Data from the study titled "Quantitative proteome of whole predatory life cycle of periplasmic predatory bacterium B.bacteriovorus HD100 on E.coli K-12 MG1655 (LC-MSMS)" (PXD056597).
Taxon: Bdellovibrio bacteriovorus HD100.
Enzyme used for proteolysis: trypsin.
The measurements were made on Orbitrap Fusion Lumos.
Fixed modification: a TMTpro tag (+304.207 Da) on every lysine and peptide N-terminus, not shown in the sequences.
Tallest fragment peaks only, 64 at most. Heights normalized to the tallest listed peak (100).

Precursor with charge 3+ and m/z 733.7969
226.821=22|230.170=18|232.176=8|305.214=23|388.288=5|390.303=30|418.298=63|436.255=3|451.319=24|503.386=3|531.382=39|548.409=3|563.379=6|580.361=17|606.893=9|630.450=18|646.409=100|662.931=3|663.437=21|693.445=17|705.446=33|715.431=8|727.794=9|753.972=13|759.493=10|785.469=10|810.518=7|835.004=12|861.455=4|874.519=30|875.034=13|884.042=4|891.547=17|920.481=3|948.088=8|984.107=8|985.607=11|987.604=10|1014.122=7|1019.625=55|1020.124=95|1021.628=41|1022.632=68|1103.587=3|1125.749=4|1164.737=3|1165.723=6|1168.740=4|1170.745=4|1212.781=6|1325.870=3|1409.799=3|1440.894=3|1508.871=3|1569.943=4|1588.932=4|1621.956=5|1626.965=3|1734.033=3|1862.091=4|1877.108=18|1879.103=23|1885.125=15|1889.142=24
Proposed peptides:
#1 LLVEDISKLEK | 99%
Calculated mass: 2198.3708 Da; Precursor error: -0.9 ppm; Explained intensity: 40%; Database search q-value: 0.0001; Protein match: VWFA domain-containing protein (batB, Q6MJI4); Neutral mass: 2198.369 Da; Stretches of unproven order: none
Marked peaks:
226.821=22 = n/a|230.170=18 = n/a|232.176=8 = n/a|305.214=23 = tag ion|388.288=5 = n/a|390.303=30 = a1|418.298=63 = b1|436.255=3 = n/a|451.319=24 = y1|503.386=3 = a2|531.382=39 = b2|548.409=3 = n/a|563.379=6 = y4 2+|580.361=17 = y2|606.893=9 = y5 2+|630.450=18 = b3|646.409=100 = n/a|662.931=3 = n/a|663.437=21 = y6 2+|693.445=17 = y3|705.446=33 = n/a|715.431=8 = n/a|727.794=9 = prec-H2O 3+|753.972=13 = b8 2+|759.493=10 = b4|785.469=10 = y8 2+|810.518=7 = b9 2+|835.004=12 = y9 2+|861.455=4 = n/a|874.519=30 = b5|875.034=13 = b10 2+|884.042=4 = n/a|891.547=17 = y10 2+|920.481=3 = n/a|948.088=8 = n/a|984.107=8 = n/a|985.607=11 = n/a|987.604=10 = b6|1014.122=7 = n/a|1019.625=55 = n/a|1020.124=95 = n/a|1021.628=41 = n/a|1022.632=68 = n/a|1103.587=3 = n/a|1125.749=4 = y4|1164.737=3 = n/a|1165.723=6 = n/a|1168.740=4 = n/a|1170.745=4 = n/a|1212.781=6 = y5|1325.870=3 = y6|1409.799=3 = n/a|1440.894=3 = y7|1508.871=3 = n/a|1569.943=4 = y8|1588.932=4 = n/a|1621.956=5 = n/a|1626.965=3 = n/a|1734.033=3 = n/a|1862.091=4 = n/a|1877.108=18 = n/a|1879.103=23 = n/a|1885.125=15 = n/a|1889.142=24 = n/a